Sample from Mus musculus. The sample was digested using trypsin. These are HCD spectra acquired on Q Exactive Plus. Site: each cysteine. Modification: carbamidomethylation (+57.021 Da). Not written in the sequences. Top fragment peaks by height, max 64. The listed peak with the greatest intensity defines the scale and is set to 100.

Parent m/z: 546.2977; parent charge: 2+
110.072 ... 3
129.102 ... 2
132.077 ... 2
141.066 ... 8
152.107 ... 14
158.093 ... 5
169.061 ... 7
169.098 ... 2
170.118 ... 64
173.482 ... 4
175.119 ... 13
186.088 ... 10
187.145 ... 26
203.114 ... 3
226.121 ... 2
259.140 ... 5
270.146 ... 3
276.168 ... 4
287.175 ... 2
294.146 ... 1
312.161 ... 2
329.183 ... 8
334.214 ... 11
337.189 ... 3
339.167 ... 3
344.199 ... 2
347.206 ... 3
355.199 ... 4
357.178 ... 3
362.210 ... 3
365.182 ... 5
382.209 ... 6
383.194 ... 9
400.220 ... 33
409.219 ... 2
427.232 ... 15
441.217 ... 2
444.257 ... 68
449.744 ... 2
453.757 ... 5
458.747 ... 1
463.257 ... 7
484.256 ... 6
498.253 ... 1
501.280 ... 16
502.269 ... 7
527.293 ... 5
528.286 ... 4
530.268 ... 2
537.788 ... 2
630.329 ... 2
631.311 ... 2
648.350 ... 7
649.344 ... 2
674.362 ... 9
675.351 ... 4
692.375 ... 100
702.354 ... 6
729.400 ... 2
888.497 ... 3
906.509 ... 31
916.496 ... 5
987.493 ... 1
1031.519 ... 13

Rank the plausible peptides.
ANK[+86.0368]FTPATR - fairly confident, 90%

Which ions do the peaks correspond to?
y1 175.119 | y2 276.168 | y3 347.206 | y4 444.257 | y6 692.375 | y7 906.509 | y7++ 453.757 | b2 186.088 | b3 400.220 | y2-NH3 259.140 | y4-NH3 427.232 | y5-H2O 527.293 | y6-H2O 674.362 | y6-NH3 675.351 | y7-H2O 888.497 | y8-NH3++ 502.269 | b2-NH3 169.061 | b3-H2O 382.209 | b3-NH3 383.194 | b4-NH3 530.268 | b5-H2O 630.329 | b5-NH3 631.311 | a2 158.093 | prec-NH3++ 537.788 | PA internal 169.098 | TPA internal 270.146 | NK[+86.0368] internal 329.183 | K[+86.0368]F-CO internal 334.214 | K[+86.0368]F internal 362.210 | K[+86.0368]FT internal 463.257

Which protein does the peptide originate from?
Sideroflexin-5 (Sfxn5, Q925N0), residues 190 to 198.